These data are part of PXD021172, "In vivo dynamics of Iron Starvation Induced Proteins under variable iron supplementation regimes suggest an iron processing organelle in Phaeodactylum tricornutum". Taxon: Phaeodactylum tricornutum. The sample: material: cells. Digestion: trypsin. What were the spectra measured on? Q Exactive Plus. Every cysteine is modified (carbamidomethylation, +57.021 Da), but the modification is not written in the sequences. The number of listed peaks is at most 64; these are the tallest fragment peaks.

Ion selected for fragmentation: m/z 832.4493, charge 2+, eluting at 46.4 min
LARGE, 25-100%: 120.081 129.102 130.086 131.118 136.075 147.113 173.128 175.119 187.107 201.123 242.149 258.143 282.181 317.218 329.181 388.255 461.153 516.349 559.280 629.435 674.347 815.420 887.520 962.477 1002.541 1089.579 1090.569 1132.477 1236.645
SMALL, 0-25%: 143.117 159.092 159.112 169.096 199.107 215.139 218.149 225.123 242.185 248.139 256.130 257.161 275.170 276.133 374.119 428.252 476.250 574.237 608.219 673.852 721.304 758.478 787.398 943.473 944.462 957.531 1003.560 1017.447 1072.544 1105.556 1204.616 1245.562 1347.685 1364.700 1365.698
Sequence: VSLQFSDEEIKLQK (confidence 0.99)
Matched intensity: 70%; From protein: ABC transporter domain-containing protein (PHATRDRAFT_27838, B7G0T6); Protein's organism: Phaeodactylum tricornutum; Order not shown by the fragments: V1-S2
Interpreted peaks:
imm. F 120.08
y1-18 129.10
y1-17 130.09
y1 147.11
a2 159.11
b2-18 169.10
internal SL-28 173.13
b2 187.11
internal SL 201.12
internal LQ 242.15
internal IK 242.19
internal QF-28 248.14
y2-18 257.16
y2-17 258.14
y2 275.17
internal QF 276.13
b3-18 282.18
internal SLQ 329.18
internal DEE 374.12
y3 388.26
b4 428.25
internal SDEE 461.15
internal SLQF 476.25
y4 516.35
y5 629.44
y11-18^2+ 673.85
y11-17^2+ 674.35
y6 758.48
y7 887.52
y8 1002.54
b9-18 1017.45
y9-17 1072.54
y9 1089.58
y10 1236.65
y11-17 1347.69
y11 1364.70
y11 iso1 1365.70